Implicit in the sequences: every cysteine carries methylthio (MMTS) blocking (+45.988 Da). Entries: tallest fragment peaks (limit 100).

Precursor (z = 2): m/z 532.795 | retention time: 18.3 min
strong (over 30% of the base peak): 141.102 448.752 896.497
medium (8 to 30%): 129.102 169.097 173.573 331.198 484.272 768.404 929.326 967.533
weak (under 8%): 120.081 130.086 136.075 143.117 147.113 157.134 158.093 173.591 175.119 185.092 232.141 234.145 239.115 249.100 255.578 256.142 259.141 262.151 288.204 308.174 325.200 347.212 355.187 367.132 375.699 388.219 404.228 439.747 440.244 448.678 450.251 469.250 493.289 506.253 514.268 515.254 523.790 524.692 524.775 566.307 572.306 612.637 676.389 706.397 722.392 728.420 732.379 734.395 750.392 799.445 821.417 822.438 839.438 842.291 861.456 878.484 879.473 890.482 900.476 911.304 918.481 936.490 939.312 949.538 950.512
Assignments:
- 147.113: y(1) +K
- 234.145: y(2) +S
- 331.198: y(3) +P
- 388.219: y(4) +G
- 572.306: y(6) +PS
- 799.445: y(8) +AR
- 896.497: y(9) +P
- 448.752: y(9)++
- 967.533: y(10) +A
- 484.272: y(10)++
- 169.097: b(2) +PA
- 493.289: b(5) +PAR
- 734.395: b(8) +PSG
- 918.481: b(10) +PS
- 129.102: y(1)-H2O
- 130.086: y(1)-NH3
- 878.484: y(9)-H2O
- 879.473: y(9)-NH3
- 439.747: y(9)-H2O++
- 950.512: y(10)-NH3
- 900.476: b(10)-H2O
- 141.102: a(2)
- 706.397: a(8)
- 890.482: a(10)
- 523.790: parent-H2O++
- 185.092: PS internal
- 325.200: PAR internal
- 566.307: PARPSG internal
Best hit: PAPARPSGPSK
Probability: 0.99
Formula: C46H77N15O14
Monoisotopic mass: 1063.5774 Da
Cleavages seen: 8 of 10
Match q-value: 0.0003
Protein's organism: Mus musculus
Observed mass: 1063.575 Da
Peptide ends: one end was not made by the enzyme
Order not shown by the fragments: A4-R5, P6-S7

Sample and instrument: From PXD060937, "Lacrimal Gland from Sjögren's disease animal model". Organism: Mus musculus. Recorded for this sample: material: lacrimal gland; strain: NOR/LtJ (NOD-derived); health: Sjögren's disease model (dry eye); time: 38 weeks of age; extract: urea lysate, S-Trap tryptic digest. Protease for the digest: trypsin. For these measurements the instrument was Orbitrap Fusion ETD and fragmentation was done by HCD.